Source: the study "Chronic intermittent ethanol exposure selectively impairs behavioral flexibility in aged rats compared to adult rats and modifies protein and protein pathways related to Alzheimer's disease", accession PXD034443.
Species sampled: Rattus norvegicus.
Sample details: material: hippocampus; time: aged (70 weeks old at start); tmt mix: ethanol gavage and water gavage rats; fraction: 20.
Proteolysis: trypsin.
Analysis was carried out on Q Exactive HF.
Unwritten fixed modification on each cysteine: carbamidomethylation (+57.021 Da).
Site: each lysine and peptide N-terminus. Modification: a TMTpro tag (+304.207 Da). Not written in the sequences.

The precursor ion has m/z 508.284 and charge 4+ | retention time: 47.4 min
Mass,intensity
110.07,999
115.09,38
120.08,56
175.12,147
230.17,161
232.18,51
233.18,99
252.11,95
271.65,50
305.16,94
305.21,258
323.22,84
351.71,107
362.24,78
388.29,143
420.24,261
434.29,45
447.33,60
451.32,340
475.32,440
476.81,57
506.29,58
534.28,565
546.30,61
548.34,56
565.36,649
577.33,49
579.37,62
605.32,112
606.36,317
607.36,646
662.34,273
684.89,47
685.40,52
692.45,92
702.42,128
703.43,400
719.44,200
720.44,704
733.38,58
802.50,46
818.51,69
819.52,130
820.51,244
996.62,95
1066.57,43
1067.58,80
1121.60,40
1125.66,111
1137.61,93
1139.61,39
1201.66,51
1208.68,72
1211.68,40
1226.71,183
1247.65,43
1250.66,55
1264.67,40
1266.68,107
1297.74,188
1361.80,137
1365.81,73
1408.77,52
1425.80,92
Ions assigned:
| m/z | ion |
|---|---|
| 120.08 | immonium F |
| 175.12 | y1 |
| 305.21 | cleaved tag |
| 420.24 | b1 |
| 434.29 | y4++ |
| 506.29 | a2 |
| 534.28 | b2 |
| 577.33 | a3 |
| 605.32 | b3 |
| 662.34 | b4 |
| 684.89 | y9++ |
| 685.40 | y9++ 13C |
| 733.38 | b5 |
| 996.62 | y5 |
| 1125.66 | y6 |
| 1226.71 | y7 |
| 1297.74 | y8 |
| 1408.77 | y10-NH3 |
| 1425.80 | y10 |
Candidate sequences: {"DNAGAATEEFIKR": "99%"}
Intensity explained: 26% | Backbone bonds with an ion: 10 of 12 | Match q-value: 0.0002 | Source protein: Fructose-bisphosphate aldolase C (Aldoc, P09117) | Taxon: Rattus norvegicus | Measured neutral mass: 2029.107 Da
Probable second peptide in the scan: GLMLVHNK (3+), giving y1 451.32, b2 475.32, y2 565.36, b3 606.36, y3 702.42, b4 719.44, b5 818.51